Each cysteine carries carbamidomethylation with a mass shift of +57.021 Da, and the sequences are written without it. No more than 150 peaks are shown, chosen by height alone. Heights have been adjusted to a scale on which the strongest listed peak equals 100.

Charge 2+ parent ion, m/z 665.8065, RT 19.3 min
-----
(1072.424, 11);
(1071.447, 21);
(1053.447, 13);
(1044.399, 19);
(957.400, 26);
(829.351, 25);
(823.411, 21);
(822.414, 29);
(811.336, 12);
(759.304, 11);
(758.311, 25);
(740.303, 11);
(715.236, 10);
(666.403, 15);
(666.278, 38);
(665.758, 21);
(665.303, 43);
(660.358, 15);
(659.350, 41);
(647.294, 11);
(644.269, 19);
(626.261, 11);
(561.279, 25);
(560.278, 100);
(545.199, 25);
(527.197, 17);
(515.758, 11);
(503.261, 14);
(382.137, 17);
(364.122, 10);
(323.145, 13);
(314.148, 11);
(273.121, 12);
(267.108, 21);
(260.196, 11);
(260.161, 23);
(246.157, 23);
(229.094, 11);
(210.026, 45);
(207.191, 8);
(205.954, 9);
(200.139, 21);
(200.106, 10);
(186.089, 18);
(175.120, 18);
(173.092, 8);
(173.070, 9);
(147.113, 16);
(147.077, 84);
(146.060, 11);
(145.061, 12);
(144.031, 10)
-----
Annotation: y1 147.077 | y2 260.161 | b2 267.108 | b3 382.137 | b4 545.199 | b5 644.269 | b6 758.311 | b7 829.351 | b8 957.400 | b9 1071.447 | b3-H2O 364.122 | b4-H2O 527.197 | b5-H2O 626.261 | b6-H2O 740.303 | b7-H2O 811.336 | b9-H2O 1053.447 | int NA 186.089 | int NAQ 314.148
Potential peptides:
  EHDYVNAQNIQ (prob. 0.99)
Modifications: none | Calculated monoisotopic mass: 1329.5949 Da | Error: +2.6 ppm | Backbone bonds with an ion: 9 of 10 | Precursor neutral mass: 1329.598 Da | Residues the ladder does not order: E1-H2

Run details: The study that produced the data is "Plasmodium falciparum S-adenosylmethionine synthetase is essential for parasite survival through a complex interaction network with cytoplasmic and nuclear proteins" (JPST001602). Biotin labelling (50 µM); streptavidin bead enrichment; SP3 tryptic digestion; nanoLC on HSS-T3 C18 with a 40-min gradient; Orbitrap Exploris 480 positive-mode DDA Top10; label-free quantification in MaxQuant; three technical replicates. Recorded for this sample: organism: Plasmodium falciparum; strain: NF54; extract: streptavidin pull-down of biotinylated proteins; method: nanoLC-MS/MS Orbitrap Exploris 480 DDA positive mode. Digestion of the proteins employed trypsin. Peptides were fragmented with HCD.